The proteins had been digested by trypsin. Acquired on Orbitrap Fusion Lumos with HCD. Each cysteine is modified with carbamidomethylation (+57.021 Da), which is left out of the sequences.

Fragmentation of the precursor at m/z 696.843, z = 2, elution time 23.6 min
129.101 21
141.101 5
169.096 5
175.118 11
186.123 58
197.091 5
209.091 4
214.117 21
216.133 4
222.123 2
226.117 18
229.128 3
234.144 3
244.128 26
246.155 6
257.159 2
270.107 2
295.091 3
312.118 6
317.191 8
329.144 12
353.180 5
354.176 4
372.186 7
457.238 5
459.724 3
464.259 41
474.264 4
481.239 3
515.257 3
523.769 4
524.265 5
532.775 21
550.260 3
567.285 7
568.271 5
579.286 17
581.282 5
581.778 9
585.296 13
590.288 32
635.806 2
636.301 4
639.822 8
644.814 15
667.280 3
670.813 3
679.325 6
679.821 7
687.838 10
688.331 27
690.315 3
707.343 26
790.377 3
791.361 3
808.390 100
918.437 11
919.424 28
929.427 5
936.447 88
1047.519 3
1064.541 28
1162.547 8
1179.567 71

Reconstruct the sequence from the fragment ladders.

Precursor record: m/z 696.843 | charge 2+ | neutral mass 1391.671 Da.

Stepping through the y ions from the C-terminus, beginning from water plus a proton (19.018):
y1 175.118: +156.100 = R
y2 246.155: +71.037 = A
y3 317.191: +71.036 = A
y4 464.259: +147.068 = F
y5 579.286: +115.027 = D
y6 707.343: +128.057 = Q
y7 808.390: +101.047 = T
y8 936.447: +128.057 = Q
y9 1064.541: +128.094 = K
y10 1179.567: +115.026 = D
Gap between the last y ion and the whole peptide (MH+): 213.11 = a gap, perhaps G + R, or N + V

Series: b; read from: N-terminus; start: a proton (1.007):
b2 214.117: +213.110 = a gap, perhaps G + R, or N + V
b3 329.144: +115.027 = D
b4 457.238: +128.094 = K
b5 585.296: +128.058 = Q
b? 929.427: +344.131 = a gap that this step does not resolve

That gives <213.110>DKQTQDFAAR; these steps do not settle the rest.

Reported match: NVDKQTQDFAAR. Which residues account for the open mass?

Gap 213.110 -> NV (213.111)
Peptide mass: 1391.679 Da (calculated).

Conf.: almost certain
What each peak is:
| m/z | ion |
|---|---|
| 175.118 | y1 |
| 246.155 | y2 |
| 317.191 | y3 |
| 464.259 | y4 |
| 579.286 | y5 |
| 707.343 | y6 |
| 354.176 | y6++ |
| 808.390 | y7 |
| 936.447 | y8 |
| 1064.541 | y9 |
| 532.775 | y9++ |
| 1179.567 | y10 |
| 590.288 | y10++ |
| 639.822 | y11++ |
| 214.117 | b2 |
| 329.144 | b3 |
| 457.238 | b4 |
| 585.296 | b5 |
| 929.427 | b8 |
| 229.128 | y2-NH3 |
| 690.315 | y6-NH3 |
| 790.377 | y7-H2O |
| 791.361 | y7-NH3 |
| 918.437 | y8-H2O |
| 919.424 | y8-NH3 |
| 459.724 | y8-H2O++ |
| 1047.519 | y9-NH3 |
| 523.769 | y9-H2O++ |
| 524.265 | y9-NH3++ |
| 1162.547 | y10-NH3 |
| 581.282 | y10-H2O++ |
| 581.778 | y10-NH3++ |
| 197.091 | b2-NH3 |
| 312.118 | b3-NH3 |
| 567.285 | b5-H2O |
| 568.271 | b5-NH3 |
| 186.123 | a2 |
| 687.838 | prec-H2O++ |
| 688.331 | prec-NH3++ |
| 216.133 | internal DK-CO |
| 244.128 | internal DK |
| 257.159 | internal KQ |
| 372.186 | internal DKQ |